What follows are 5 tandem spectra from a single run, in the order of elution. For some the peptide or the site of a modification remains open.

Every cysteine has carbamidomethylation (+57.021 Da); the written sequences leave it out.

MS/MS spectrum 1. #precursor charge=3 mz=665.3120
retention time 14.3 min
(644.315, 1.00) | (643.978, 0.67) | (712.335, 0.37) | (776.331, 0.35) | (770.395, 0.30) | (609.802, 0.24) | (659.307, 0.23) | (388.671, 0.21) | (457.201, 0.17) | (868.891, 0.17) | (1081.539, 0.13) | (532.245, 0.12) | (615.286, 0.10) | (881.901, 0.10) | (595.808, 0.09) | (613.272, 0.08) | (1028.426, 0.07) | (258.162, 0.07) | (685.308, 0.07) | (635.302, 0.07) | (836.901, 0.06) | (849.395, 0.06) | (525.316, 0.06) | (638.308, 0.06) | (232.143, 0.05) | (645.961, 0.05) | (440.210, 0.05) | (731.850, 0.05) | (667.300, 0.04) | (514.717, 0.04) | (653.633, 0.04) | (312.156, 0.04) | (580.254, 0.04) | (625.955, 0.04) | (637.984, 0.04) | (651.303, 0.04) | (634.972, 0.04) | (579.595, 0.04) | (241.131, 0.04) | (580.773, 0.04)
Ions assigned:
ion	m/z
y2 +GR	232.143
y6	532.245
y8 +PM[Oxidation]	776.331
y8++	388.671
y9++ +H	457.201
y10 +D	1028.426
y10++	514.717
y17++	868.891
y17+++	579.595
b5	525.316
b7 +MN	770.395
b10 +PVD	1081.539
b11++ +H	609.802
b13++ +PM[Oxidation]	731.850
b17++	881.901
y7-CH4SO	615.286
y8-CH4SO	712.335
y9-CH4SO	849.395
y17-CH4SO++	836.901
b2-NH3	241.131
prec-CH4SO+++	643.978
prec-H2O+++	659.307
int(PVD)	312.156
prec-CH4SO+++ iso1	644.315
Candidate: TRPVAMNPVDHPM[Oxidation]GGGEGR
Match probability: 90%
Modifications: oxidation on M13; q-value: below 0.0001

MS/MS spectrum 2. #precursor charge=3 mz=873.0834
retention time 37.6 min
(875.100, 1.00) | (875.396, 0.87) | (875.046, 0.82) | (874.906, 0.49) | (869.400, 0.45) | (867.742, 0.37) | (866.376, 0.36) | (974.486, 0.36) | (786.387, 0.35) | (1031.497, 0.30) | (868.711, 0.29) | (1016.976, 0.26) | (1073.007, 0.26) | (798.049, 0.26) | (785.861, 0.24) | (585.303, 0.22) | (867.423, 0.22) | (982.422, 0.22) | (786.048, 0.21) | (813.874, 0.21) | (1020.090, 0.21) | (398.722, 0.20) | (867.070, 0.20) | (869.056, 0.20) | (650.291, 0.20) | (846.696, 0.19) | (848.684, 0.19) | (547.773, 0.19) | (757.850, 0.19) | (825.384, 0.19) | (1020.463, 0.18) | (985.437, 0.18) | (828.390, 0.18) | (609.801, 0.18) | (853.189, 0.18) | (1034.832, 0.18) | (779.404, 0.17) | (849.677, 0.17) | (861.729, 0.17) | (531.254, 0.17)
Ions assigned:
ion	m/z
y22+++	786.048
b8	867.423
b9 +D	982.422
b15++	813.874
y9-NH3	974.486
y10-NH3	1031.497
prec-H2O+++	867.070
y22+++ iso1	786.387
Candidate: FNTGHNPVDFVFHGGSGSTLEEIR
Match probability: 60%

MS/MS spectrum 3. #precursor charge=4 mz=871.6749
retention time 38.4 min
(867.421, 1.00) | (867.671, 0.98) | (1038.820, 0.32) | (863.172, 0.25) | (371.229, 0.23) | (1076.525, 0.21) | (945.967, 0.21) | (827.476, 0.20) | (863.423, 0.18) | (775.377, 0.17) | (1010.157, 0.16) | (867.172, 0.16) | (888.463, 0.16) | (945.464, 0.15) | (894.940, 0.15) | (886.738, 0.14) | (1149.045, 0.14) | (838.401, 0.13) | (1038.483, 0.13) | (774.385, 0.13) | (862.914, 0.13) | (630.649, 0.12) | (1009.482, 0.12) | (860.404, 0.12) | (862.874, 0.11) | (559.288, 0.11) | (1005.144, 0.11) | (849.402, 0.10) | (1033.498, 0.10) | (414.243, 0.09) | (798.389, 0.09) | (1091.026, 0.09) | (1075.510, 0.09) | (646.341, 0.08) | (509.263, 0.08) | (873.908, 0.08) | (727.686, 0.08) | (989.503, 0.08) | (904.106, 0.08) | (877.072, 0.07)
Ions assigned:
ion	m/z
y7	827.476
y7++	414.243
y14++	838.401
y15++ +I	894.940
y16++ +T	945.464
y16+++	630.649
y17++ +Q	1009.482
y18++ +Y	1091.026
y18+++	727.686
y27+++	1038.483
b3 +EKL	371.229
b6 +SST	646.341
b7 +E	775.377
b8 +L	888.463
b9 +T	989.503
b10++ +Q	559.288
prec-H2O++++	867.172
prec-NH3++++	867.421
prec-NH3++++ iso1	867.671
y16++ iso1	945.967
y27+++ iso1	1038.820
Candidate: EKLSSTELTQADYQTIEHQMEGHPWVIANK
Match probability: 90%
Modifications: none; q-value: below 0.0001

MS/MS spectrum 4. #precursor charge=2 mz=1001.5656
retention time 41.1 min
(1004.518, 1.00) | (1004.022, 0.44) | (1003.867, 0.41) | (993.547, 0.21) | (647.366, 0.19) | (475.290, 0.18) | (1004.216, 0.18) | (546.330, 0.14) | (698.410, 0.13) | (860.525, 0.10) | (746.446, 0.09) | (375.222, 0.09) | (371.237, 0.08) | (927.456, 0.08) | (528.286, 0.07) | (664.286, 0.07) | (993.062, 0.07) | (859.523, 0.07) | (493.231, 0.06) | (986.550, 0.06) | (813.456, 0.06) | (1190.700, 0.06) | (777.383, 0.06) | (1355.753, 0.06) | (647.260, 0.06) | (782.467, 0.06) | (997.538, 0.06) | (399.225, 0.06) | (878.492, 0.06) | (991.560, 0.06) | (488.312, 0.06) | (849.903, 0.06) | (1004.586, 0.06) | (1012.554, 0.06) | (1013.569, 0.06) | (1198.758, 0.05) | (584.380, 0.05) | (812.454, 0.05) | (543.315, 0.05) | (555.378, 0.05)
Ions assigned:
ion	m/z
y4	475.290
y5 +A	546.330
y6 +T	647.366
y7 +V	746.446
y8 +L	859.523
y11 +SLM	1190.700
b6	698.410
b7 +N	812.454
b9 +SL	1012.554
b12 +MLV	1355.753
y10-H2O++	543.315
prec-NH3++	993.062
Candidate: IKELVDNSLMLVTALNTK
Match probability: 90%
Modifications: none; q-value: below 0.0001; From protein: Fumarate hydratase class II (fumC, A0ABY0LU02)

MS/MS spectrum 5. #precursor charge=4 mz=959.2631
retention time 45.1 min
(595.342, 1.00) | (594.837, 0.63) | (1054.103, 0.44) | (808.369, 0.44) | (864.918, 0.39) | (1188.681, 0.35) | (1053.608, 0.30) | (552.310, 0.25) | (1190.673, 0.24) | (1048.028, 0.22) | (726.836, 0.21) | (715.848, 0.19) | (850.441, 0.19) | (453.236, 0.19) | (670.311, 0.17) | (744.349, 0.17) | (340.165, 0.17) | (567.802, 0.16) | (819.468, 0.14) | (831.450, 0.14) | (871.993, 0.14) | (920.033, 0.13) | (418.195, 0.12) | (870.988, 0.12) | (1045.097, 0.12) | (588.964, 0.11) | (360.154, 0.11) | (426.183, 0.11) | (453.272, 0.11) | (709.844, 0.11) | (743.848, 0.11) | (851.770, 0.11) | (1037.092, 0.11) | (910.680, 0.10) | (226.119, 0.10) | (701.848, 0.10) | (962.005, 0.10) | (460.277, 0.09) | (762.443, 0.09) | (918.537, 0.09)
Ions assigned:
ion	m/z
y11	1188.681
y11++	594.837
y17++	920.033
y20++ +PLG	1053.608
b14++	743.848
b15++ +E	808.369
b16++ +L	864.918
b20++	1048.028
y20-NH3++	1045.097
int(ELPL)	453.272
b14++ iso1	744.349
y20++ iso1	1054.103
Candidate: YFNPVGAHETAEIGELPLGVPQNLVPFITQTGVGLR
Match probability: 60%

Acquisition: Sample: Flavobacterium sp. F52. Sample conditions: strain: DSM2064 (UW101); material: whole cells; medium: minimal A medium with xyloglucan. Protease for the digest: trypsin. Instrument for these spectra: Orbitrap Fusion.